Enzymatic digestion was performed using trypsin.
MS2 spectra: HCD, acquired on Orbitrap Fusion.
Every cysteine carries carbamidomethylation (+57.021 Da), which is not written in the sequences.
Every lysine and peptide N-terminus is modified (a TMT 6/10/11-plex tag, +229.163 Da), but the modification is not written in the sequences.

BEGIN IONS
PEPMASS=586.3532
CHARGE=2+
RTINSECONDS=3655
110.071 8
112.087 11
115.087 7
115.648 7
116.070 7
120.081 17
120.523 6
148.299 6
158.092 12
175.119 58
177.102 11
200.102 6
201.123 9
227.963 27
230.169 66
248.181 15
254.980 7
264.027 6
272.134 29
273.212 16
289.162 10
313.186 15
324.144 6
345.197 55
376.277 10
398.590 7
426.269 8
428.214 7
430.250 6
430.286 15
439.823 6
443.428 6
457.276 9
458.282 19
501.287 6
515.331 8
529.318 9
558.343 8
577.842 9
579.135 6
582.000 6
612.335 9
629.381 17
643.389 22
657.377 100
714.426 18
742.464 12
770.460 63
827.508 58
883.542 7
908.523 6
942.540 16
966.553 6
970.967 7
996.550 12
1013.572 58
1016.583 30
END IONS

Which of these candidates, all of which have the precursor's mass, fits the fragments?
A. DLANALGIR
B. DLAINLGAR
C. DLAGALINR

Final answer: C, DLAGALINR. The b and y ions that match come to 7 for A, 7 for B and 12 for C.

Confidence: 0.99
Matched peaks:
- 657.377: b5
- 230.169: tag ion
- 770.460: b6
- 175.119: y1
- 827.508: y8
- 345.197: b1
- 272.134: y2-NH3
- 643.389: y6
- 458.282: b2
- 714.426: y7
- 629.381: a5
- 430.286: a2
- 313.186: int(LAGA)
- 742.464: a6
- 158.092: y1-NH3
- 112.087: imm(R-NH3)
- 289.162: y2
- 529.318: b3
- 577.842: precursor-NH3++
- 515.331: y4
- 883.542: b7
- 200.102: int(AGA)